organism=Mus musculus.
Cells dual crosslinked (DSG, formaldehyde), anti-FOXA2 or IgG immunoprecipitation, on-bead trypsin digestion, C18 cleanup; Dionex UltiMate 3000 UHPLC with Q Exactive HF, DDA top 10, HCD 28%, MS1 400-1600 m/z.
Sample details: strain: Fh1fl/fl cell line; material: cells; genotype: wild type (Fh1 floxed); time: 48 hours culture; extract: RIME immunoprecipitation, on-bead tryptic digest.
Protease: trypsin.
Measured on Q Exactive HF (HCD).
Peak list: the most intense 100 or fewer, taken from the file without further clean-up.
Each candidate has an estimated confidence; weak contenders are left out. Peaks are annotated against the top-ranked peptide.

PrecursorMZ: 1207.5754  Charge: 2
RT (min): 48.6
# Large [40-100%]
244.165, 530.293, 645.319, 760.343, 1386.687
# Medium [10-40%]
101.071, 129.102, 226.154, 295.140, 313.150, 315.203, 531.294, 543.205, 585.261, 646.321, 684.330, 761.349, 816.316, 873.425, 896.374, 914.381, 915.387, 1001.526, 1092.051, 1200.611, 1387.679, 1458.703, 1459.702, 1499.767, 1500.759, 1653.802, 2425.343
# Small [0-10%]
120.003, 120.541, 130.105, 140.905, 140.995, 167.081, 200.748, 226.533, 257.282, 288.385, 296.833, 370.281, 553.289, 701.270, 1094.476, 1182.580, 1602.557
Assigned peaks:
244.165	y2 +PK
315.203	y3 +A
530.293	y5 +SQ
645.319	y6 +D
760.343	y7 +N[Deamidated]
873.425	y8 +L
1001.526	y9 +K
1200.611	y11 +AQ
1386.687	y13 +GE
1499.767	y14 +L
1092.051	y21++
543.205	b5
701.270	b7 +SA
914.381	b9 +NV
1653.802	b16
129.102	y1-H2O
226.154	y2-H2O
896.374	b9-H2O
295.140	internal PSQ-H2O
313.150	internal PSQ
585.261	internal PSQSAN
101.071	Q immonium
531.294	y5 13C
646.321	y6 13C
761.349	y7 13C
915.387	b9 13C
1387.679	y13 13C
1500.759	y14 13C
Top hit: DDPSQSANVLGEAQKLN[Deamidated]DSQAPK selected as M+1
Chance of being right: 90%
Competing matches: none found
Modifications: deamidation on N17; Elemental formula: C99H161N29O41; Theoretical neutral mass: 2412.1405 Da; Bonds covered: 13 of 22; Protein: Immunoglobulin G-binding protein A (spa, P38507); Position in protein: 70-92; Neutral mass: 2413.136 Da (M+1 peak)